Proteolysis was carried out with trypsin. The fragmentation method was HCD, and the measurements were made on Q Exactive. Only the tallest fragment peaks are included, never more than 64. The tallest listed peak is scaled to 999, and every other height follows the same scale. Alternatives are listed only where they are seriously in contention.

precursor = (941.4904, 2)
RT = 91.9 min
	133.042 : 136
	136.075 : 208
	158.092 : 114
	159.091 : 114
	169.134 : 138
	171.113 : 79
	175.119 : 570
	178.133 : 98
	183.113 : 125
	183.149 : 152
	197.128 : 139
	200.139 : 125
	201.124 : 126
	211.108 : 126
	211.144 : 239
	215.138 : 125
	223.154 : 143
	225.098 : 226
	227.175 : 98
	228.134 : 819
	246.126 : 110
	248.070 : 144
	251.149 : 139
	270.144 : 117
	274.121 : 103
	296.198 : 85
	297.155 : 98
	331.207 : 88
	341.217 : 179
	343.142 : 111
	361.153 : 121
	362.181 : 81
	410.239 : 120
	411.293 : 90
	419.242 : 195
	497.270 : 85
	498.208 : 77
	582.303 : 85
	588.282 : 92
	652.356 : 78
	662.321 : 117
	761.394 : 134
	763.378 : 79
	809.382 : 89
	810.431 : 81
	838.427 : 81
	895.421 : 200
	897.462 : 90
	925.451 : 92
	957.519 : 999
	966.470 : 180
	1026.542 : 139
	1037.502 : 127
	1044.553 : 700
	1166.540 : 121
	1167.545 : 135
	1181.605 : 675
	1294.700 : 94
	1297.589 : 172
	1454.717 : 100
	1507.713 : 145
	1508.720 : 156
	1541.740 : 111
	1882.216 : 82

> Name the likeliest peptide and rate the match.
LNLSC[Carbamidomethyl]IHSPVVNELMR - 0.99

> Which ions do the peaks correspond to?
y1 (175.119) | y3 (419.242) | y5 (662.321) | y6 (761.394) | y8 (957.519) | y9 (1044.553) | y10 (1181.605) | y11 (1294.700) | y12 (1454.717) | y13 (1541.740) | b2 (228.134) | b3 (341.217) | b5 (588.282) | b7 (838.427) | b8 (925.451) | y1-NH3 (158.092) | y9-H2O (1026.542) | y10-H2O++ (582.303) | b2-NH3 (211.108) | b4-H2O (410.239) | a2 (200.139) | a7 (810.431) | a8 (897.462) | int(PV-CO) (169.134) | int(LS-H2O) (183.113) | int(PV) (197.128) | int(LS) (201.124) | int(IH-CO) (223.154) | int(HS) (225.098) | int(C[Carbamidomethyl]I-CO) (246.126) | int(SC[Carbamidomethyl]) (248.070) | int(IH) (251.149) | int(C[Carbamidomethyl]I) (274.121) | int(PVV) (296.198) | int(LSC[Carbamidomethyl]-H2O) (343.142) | int(LSC[Carbamidomethyl]) (361.153) | Imm-C(cam) (133.042)

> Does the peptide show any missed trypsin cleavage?
No site was missed.

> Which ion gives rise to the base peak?
The peak at m/z 957.519 is y8: the last 8 residues (PVVNELMR), charge 1+.